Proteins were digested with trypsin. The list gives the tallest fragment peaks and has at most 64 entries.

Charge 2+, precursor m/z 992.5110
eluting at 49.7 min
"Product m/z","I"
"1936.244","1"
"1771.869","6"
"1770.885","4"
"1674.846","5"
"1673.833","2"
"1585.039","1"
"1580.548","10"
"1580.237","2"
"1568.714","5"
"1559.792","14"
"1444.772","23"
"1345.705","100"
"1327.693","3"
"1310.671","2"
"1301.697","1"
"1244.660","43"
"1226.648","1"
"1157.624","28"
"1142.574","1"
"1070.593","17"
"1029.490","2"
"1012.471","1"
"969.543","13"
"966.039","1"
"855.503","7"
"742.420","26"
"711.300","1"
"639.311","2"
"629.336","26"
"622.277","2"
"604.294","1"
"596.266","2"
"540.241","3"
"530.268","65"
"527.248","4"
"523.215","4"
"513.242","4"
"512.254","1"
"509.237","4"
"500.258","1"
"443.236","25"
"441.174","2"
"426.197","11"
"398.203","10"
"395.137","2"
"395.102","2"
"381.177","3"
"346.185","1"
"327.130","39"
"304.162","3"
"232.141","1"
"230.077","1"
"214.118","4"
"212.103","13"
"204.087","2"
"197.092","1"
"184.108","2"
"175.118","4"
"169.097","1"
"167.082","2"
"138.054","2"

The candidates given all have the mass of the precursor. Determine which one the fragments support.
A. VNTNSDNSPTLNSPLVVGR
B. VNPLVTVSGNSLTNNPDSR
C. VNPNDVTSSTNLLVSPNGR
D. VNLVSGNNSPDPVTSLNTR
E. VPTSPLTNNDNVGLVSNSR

VNPNDVTSSTNLLVSPNGR, labeled C. Matched b and y ions: 4 for A, 4 for B, 20 for C, 3 for D and 1 for E.

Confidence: confident, 99%
Peak labels: 175.118 -> y1 +R, 232.141 -> y2 +G, 346.185 -> y3 +N, 443.236 -> y4 +P, 530.268 -> y5 +S, 629.336 -> y6 +V, 742.420 -> y7 +L, 855.503 -> y8 +L, 969.543 -> y9 +N, 1070.593 -> y10 +T, 1157.624 -> y11 +S, 1244.660 -> y12 +S, 1345.705 -> y13 +T, 1444.772 -> y14 +V, 1559.792 -> y15 +D, 1673.833 -> y16 +N, 1770.885 -> y17 +P, 214.118 -> b2 +VN, 540.241 -> b5 +PND, 639.311 -> b6 +V, 512.254 -> y5-H2O, 513.242 -> y5-NH3, 1226.648 -> y12-H2O, 1327.693 -> y13-H2O, 197.092 -> b2-NH3, 523.215 -> b5-NH3, 622.277 -> b6-NH3, 184.108 -> int. NP-CO, 212.103 -> int. NP, 230.077 -> int. ND, 327.130 -> int. PND, 398.203 -> int. VSPN, 426.197 -> int. PNDV, 441.174 -> int. NPND, 527.248 -> int. PNDVT